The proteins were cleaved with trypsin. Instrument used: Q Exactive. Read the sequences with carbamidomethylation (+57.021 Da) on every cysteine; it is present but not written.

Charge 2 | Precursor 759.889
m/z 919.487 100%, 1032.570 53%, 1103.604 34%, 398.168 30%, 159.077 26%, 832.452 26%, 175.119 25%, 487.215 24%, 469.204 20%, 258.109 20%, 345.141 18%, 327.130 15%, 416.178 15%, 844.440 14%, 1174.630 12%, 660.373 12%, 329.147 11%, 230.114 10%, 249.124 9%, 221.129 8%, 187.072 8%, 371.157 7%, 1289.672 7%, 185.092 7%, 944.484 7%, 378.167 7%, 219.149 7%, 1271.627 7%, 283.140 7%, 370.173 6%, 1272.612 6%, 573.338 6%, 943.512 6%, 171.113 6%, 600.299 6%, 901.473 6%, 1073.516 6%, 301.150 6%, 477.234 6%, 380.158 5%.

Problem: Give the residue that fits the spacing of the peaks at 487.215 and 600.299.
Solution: The gap is 113.084, which matches leucine or isoleucine (L/I), residue mass 113.084.

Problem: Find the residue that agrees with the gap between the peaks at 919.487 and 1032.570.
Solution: The two peaks differ by 113.083; this matches leucine or isoleucine (L/I), residue mass 113.084.

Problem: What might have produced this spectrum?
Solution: SAADAAISATSALVDR
Conf.: confident, 99%
Not ruled out: none close

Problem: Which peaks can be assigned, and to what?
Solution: 175.119: y1+, 573.338: y5+, 660.373: y6+, 832.452: y8+, 919.487: y9+, 1032.570: y10+, 1103.604: y11+, 1289.672: y13+, 159.077: b2+, 230.114: b3+, 345.141: b4+, 416.178: b5+, 487.215: b6+, 600.299: b7+, 901.473: y9-H2O+, 327.130: b4-H2O+, 398.168: b5-H2O+, 469.204: b6-H2O+, 187.072: internal-AD, 258.109: internal-AAD, 329.147: internal-AADA

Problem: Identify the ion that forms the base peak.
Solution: It is y9+ at m/z 919.487: the last 9 residues (SATSALVDR), charge 1+.

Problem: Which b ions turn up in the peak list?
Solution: b2, b3, b4, b5, b6 and b7.

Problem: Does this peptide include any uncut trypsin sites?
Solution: None present.

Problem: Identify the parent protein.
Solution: Uncharacterized protein (THAPSDRAFT_4946, B8C0R6, Thalassiosira pseudonana), residues 2 to 17.